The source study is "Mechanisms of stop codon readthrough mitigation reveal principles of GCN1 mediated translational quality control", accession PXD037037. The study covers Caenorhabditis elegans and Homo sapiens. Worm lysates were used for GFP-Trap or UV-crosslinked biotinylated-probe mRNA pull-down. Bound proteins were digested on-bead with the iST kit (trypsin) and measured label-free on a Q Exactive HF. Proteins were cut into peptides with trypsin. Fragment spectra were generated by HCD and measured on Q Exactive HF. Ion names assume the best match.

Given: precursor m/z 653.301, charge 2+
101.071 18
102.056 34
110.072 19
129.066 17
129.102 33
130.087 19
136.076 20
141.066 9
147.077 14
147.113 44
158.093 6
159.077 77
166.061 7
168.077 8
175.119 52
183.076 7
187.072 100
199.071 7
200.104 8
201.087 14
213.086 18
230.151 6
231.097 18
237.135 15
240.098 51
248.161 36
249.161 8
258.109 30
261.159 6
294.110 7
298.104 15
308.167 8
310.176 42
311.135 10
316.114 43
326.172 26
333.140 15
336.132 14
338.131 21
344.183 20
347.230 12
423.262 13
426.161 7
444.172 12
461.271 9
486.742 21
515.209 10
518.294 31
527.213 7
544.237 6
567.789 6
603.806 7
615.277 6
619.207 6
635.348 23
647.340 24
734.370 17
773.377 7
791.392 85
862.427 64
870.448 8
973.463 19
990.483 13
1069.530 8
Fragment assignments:
  147.11 y1 +K
  248.16 y2 +T
  347.23 y3 +V
  461.27 y4 +N
  518.29 y5 +G
  647.34 y6 +E
  734.37 y7 +S
  791.39 y8 +G
  862.43 y9 +A
  990.48 y10 +Q
  187.07 b2 +DA
  316.11 b3 +E
  444.17 b4 +Q
  515.21 b5 +A
  129.10 y1-18
  130.09 y1-17
  230.15 y2-18
  773.38 y8-18
  973.46 y10-17
  486.74 y10-18^2
  298.10 b3-18
  426.16 b4-18
  159.08 a2
  129.07 internal-AG
  183.08 internal-AE-18
  200.10 internal-QA
  201.09 internal-AE
  240.10 internal-EQ-18
  258.11 internal-EQ
  101.07 Q immonium
  102.06 E immonium
Candidates:
* DAEQAGSEGNVTK (almost certain)
PTMs: none
Share of listed intensity explained: 66%
Bonds covered: 11 of 12
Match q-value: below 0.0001
Protein: Luc7-like protein 3 (luc-7l3, Q8ITY5)
Species: Caenorhabditis elegans
Residues whose order the peaks leave open: D1-A2